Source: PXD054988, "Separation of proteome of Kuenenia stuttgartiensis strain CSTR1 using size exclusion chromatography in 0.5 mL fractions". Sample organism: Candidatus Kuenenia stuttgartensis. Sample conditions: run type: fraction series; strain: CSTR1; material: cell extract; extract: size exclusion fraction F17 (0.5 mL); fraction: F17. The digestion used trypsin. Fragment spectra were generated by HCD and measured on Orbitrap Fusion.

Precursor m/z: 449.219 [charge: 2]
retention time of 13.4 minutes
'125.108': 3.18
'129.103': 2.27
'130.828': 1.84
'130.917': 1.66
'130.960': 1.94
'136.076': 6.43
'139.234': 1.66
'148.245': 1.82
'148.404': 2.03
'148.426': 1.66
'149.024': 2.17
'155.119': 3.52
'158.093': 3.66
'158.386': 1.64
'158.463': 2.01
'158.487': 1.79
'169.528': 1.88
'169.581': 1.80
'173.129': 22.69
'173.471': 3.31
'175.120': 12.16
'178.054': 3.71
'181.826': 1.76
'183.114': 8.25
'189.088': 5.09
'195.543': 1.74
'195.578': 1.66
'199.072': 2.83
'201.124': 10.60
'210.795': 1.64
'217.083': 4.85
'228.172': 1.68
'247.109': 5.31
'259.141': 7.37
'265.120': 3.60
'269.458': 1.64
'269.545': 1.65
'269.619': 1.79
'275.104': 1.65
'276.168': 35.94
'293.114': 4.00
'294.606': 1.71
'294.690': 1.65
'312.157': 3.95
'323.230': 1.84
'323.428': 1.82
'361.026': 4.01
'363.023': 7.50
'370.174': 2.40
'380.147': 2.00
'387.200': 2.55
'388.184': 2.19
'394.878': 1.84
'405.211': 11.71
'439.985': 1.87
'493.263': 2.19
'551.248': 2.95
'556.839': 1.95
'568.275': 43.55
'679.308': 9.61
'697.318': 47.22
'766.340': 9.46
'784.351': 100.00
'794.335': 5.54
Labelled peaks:
| m/z | ion |
|---|---|
| 784.35 | y(6) |
| 697.32 | y(5) |
| 568.28 | y(4) |
| 276.17 | y(2) |
| 173.13 | a(2) |
| 175.12 | y(1) |
| 405.21 | y(3) |
| 201.12 | b(2) |
| 679.31 | y(5)-H2O |
| 766.34 | y(6)-H2O |
| 183.11 | b(2)-H2O |
| 259.14 | y(2)-NH3 |
| 136.08 | imm. Y |
| 189.09 | int SE-CO |
| 217.08 | int SE |
| 293.11 | int EY |
| 312.16 | b(3)-H2O |
| 158.09 | y(1)-NH3 |
| 265.12 | int EY-CO |
| 551.25 | y(4)-NH3 |
| 199.07 | int SE-H2O |
| 387.20 | y(3)-H2O |
| 388.18 | y(3)-NH3 |
| 380.15 | int SEY |
| 275.10 | int EY-H2O |
Putative IDs:
1. LSEYETR (prob. 99%)
Formula: C38H60N10O15 | Calculated mass: 896.4240 Da | Cleavages seen: 6 of 6 | Neutral mass: 896.423 Da | Residues whose order the peaks leave open: none